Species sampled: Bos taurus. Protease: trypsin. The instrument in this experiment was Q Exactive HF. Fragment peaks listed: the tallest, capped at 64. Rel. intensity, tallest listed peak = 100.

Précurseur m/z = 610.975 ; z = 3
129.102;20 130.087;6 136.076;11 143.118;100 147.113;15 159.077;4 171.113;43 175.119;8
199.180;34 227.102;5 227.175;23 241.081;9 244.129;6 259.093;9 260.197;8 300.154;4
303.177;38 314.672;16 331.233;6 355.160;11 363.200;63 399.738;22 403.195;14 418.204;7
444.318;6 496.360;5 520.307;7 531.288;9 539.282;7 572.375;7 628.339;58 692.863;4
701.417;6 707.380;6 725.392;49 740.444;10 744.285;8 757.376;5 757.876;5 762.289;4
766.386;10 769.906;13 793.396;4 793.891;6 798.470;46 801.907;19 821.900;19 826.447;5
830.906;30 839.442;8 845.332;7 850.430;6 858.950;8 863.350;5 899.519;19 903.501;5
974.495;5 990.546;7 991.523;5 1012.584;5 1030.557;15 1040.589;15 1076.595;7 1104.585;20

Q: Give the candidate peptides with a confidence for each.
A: AVEEEDKMTPEQLAIK (99%)

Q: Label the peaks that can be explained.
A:
  147.113 y1+ +K
  260.197 y2+ +I
  331.233 y3+ +A
  444.318 y4+ +L
  572.375 y5+ +Q
  701.417 y6+ +E
  798.470 y7+ +P
  399.738 y7++
  899.519 y8+ +T
  1030.557 y9+ +M
  766.386 y13++
  830.906 y14++ +E
  171.113 b2+ +AV
  300.154 b3+ +E
  129.102 y1-H2O+
  130.087 y1-NH3+
  628.339 y11-H2O++
  692.863 y12-H2O++
  757.376 y13-H2O++
  757.876 y13-NH3++
  821.900 y14-H2O++
  143.118 a2+
  227.102 int PE
  241.081 int EE-H2O
  244.129 int DK
  259.093 int EE
  355.160 int PEQ
  539.282 int PEQLA

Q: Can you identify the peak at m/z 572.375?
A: You are looking at y5+ at m/z 572.375, which corresponds to the last 5 residues (QLAIK), charge 1+.